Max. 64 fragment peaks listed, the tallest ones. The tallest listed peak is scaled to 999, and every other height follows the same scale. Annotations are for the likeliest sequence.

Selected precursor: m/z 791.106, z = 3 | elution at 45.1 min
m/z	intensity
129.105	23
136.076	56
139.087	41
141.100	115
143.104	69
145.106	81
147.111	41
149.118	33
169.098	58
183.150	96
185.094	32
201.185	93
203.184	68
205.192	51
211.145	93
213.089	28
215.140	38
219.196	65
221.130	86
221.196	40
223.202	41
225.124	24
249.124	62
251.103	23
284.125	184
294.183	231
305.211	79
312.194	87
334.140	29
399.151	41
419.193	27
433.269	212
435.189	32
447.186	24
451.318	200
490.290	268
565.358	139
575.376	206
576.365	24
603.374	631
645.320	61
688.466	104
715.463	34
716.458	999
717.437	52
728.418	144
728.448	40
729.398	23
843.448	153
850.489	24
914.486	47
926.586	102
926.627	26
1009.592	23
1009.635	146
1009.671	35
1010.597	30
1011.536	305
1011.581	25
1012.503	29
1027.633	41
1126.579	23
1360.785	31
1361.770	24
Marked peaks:
451.318 y1 +K[+304.2054]
565.358 y2 +N
728.418 y3 +Y
843.448 y4 +D
914.486 y5 +A
1011.536 y6 +P
433.269 b1 +[+304.2054]-Q
490.290 b2 +G
603.374 b3 +L
716.458 b4 +L
926.586 b6 +PL
1027.633 b7 +T
1360.785 b10 +FAD
1009.635 b7-H2O
575.376 a3
688.466 a4
141.100 internal-PA-CO
169.098 internal-PA
183.150 internal-LP-CO
211.145 internal-LP
215.140 internal-LT
249.124 internal-TF
284.125 internal-ADP
334.140 internal-FAD
399.151 internal-DPAD
447.186 internal-PADY
645.320 internal-PLTFAD
136.076 imm Y
305.211 cleaved tag
Rank 1: [+304.2054]-QGLLPLTFADPADYNK[+304.2054]
How sure: 0.99
Monoisotopic mass: 2370.3045 Da; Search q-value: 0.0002; Protein: Aconitate hydratase, mitochondrial (ACO2, A0ABI8ADN6); Residues: 709-724; Precursor neutral mass: 2370.296 Da; Order not shown by the fragments: P5-L6, F8-D10

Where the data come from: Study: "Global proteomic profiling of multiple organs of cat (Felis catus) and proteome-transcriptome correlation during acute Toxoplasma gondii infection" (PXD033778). Material from Felis catus was analysed. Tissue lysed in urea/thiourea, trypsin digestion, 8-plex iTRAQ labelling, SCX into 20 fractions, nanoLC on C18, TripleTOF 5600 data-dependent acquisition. Conditions of this sample: time: 7 days post-infection. Protein digestion was performed with trypsin. Tandem mass spectra were obtained on TripleTOF 5600.